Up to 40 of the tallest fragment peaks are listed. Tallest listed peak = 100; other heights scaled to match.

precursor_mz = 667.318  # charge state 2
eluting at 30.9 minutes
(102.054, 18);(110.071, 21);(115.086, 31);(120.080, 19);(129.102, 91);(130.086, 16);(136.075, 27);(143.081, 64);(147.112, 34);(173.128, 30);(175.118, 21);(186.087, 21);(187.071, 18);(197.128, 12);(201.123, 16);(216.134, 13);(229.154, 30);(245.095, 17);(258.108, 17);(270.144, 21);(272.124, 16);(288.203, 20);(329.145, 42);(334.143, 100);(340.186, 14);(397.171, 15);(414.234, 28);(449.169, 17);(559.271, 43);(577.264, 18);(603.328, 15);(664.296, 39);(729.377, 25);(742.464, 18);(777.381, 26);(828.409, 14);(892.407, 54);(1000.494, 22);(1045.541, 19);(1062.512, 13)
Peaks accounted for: 334.143 = y3 +PM[+15.9949]A, 449.169 = y4 +D, 577.264 = y5 +K, 664.296 = y6 +S, 777.381 = y7 +L, 892.407 = y8 +D, 1062.512 = y10 +GI, 143.081 = b2 +AA, 272.124 = b3 +E, 329.145 = b4 +G, 1000.494 = b10, 270.144 = y3-CH4SO, 828.409 = y8-CH4SO, 115.086 = a2, 173.128 = internal LS-CO, 187.071 = internal EG, 201.123 = internal LS, 216.134 = internal SK, 245.095 = internal PM[+15.9949], 258.108 = internal AEG, 102.054 = immonium E
Top hit: AAEGIDLSKDPM[+15.9949]A
ID confidence: 95%
Other contenders: none in contention
Mods: oxidation on M12
Chemical formula: C55H92N14O22S
Calculated mass: 1332.6231 Da
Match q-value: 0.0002
Protein match: Chaperone protein DnaK (dnaK, A0A2G8I9B2)
Location: 239-251
Organism: Prevotella intermedia
Specificity: one end was not made by the enzyme
Residues the ladder does not order: P11-A13

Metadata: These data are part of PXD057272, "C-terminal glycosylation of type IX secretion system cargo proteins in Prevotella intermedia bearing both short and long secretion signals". Sample from Prevotella intermedia ATCC 25611 = DSM 20706. Experimental condition: strain: ATCC 25611; medium: brain-heart infusion and tryptic soy broth with hemin, vitamin K and cysteine; time: 24 h growth. Digestion of the proteins employed trypsin. Recorded on Orbitrap Fusion Lumos.